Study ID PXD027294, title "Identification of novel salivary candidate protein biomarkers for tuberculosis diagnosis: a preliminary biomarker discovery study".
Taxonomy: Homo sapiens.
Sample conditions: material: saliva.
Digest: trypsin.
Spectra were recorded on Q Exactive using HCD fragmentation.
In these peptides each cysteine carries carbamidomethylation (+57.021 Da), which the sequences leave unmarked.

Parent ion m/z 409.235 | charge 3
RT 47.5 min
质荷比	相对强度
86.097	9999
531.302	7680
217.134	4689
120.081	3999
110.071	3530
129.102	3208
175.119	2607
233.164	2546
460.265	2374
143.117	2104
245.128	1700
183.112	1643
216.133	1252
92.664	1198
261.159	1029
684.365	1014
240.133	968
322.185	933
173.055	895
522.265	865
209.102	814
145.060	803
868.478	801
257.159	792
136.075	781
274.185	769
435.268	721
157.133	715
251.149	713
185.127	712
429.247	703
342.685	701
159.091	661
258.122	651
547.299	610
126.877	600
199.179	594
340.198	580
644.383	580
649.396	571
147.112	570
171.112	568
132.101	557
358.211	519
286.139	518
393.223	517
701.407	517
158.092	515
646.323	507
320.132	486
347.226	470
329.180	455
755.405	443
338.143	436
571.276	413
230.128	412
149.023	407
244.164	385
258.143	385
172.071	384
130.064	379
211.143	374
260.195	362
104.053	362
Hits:
1) PFIAIHAESKL | 90%
Modifications: none | Molecular formula: C58H92N14O15 | Calculated mass: 1224.6867 Da | Share of listed intensity explained: 43% | Bonds covered: 8 of 10 | Cleavage: one end was not made by the enzyme | Order not fixed by the main ion series: P1-F2, A7-E8
Ion assignments: 132.101 y1 +L, 260.195 y2 +K, 347.226 y3 +S, 547.299 y5 +AE, 684.365 y6 +H, 342.685 y6++, 868.478 y8 +AI, 245.128 b2 +PF, 358.211 b3 +I, 429.247 b4 +A, 340.198 b6++ +IH, 230.128 y4-NH3++, 217.134 a2, 320.132 internal-HAE-H2O, 322.185 internal-AIH, 338.143 internal-HAE, 393.223 internal-AIHA, 435.268 internal-IAIH, 86.097 imm L/I, 110.071 imm H, 120.081 imm F